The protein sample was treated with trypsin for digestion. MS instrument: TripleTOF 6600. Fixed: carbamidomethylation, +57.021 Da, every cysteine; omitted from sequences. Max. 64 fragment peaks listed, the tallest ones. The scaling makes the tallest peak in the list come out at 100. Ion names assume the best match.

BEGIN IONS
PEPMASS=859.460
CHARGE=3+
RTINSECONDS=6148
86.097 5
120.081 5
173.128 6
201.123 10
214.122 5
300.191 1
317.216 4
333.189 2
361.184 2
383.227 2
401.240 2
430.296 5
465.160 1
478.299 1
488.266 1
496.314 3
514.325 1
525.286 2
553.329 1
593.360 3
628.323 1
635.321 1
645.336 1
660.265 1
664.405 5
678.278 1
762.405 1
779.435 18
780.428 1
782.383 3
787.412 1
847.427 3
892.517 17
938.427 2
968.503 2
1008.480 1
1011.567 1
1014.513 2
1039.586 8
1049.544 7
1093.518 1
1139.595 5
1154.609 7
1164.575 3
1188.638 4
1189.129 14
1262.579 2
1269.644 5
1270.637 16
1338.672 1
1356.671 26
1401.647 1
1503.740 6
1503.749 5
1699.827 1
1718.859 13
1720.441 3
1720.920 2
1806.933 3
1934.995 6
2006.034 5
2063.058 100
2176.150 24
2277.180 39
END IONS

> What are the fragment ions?
y3	361.184
y5	645.336
y9	1049.544
y9(2+)	525.286
y10	1164.575
y15(2+)	847.427
y16	1806.933
y17	1934.995
y18	2006.034
y19	2063.058
y20	2176.150
y21	2277.180
y22(2+)	1188.638
b2	201.123
b3	300.191
b4	401.240
b5	514.325
y5-17	628.323
y11-17	1262.579
b4-18	383.227
b5-18	496.314
b6-18	553.329
a2	173.128
immonium L/I	86.097

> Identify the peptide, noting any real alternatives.
- TVVTLGAQLSTLLDDGAYIQRGER [99%]
Another precursor seems to contribute: GGVFSDDFIDAYIGLK [z=2] - y3 317.216, y6 664.405, b7 678.278, y7 779.435, y8 892.517, b9 938.427, y9 1039.586, y10 1154.609, y11 1269.644, y12 1356.671, y13 1503.740